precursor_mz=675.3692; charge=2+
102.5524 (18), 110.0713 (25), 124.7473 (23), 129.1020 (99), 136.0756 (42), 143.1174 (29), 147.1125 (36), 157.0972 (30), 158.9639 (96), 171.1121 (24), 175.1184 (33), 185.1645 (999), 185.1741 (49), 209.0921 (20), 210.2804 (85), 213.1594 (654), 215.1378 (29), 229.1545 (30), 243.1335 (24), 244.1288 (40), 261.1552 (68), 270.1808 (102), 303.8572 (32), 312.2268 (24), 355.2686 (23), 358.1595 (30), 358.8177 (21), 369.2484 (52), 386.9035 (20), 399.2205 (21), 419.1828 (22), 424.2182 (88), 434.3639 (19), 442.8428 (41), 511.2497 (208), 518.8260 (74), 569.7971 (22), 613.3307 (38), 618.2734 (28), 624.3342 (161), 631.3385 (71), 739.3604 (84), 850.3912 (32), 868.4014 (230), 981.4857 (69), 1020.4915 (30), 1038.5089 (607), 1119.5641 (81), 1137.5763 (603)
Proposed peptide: VIVGLEDLSYNK
Confidence: 99%
Next best: -
Modifications: none | Chemical formula: C61H100N14O20 | Error: +0.0 ppm | Matched intensity: 85% | Bonds covered: 10 of 11 | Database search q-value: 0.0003 | Species: Nitrososphaera viennensis | Residues whose order the peaks leave open: V1-I2
Interpreted peaks: 129.1020 y(1)-H2O; 136.0756 imm. Y; 143.1174 int. GL-CO; 147.1125 y(1); 157.0972 int. VG; 171.1121 int. GL; 185.1645 a(2); 213.1594 b(2); 215.1378 int. LE-CO; 243.1335 int. LE; 244.1288 y(2)-NH3; 261.1552 y(2); 270.1808 int. IVG; 312.2268 b(3); 358.1595 int. LED; 369.2484 b(4); 399.2205 int. VGLE; 424.2182 y(3); 511.2497 y(4); 624.3342 y(5); 739.3604 y(6); 850.3912 y(7)-H2O; 868.4014 y(7); 981.4857 y(8); 1020.4915 y(9)-H2O; 1038.5089 y(9); 1119.5641 y(10)-H2O; 1137.5763 y(10)

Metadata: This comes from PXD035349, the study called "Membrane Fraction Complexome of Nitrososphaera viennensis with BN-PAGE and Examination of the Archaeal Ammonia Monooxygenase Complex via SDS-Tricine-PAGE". In terms of species, the sample is from Nitrososphaera viennensis EN76. Sample details: strain: EN76; material: membrane fraction; medium: freshwater medium with ammonium chloride and pyruvate; setting: continuous bioreactor culture; extract: n-dodecyl-beta-D-maltoside solubilised membrane proteins, gel bands. The sample was digested using trypsin. Acquired on Q Exactive HF. Multiply charged fragments may be listed at their singly charged m/z, since the data were charge-deconvoluted.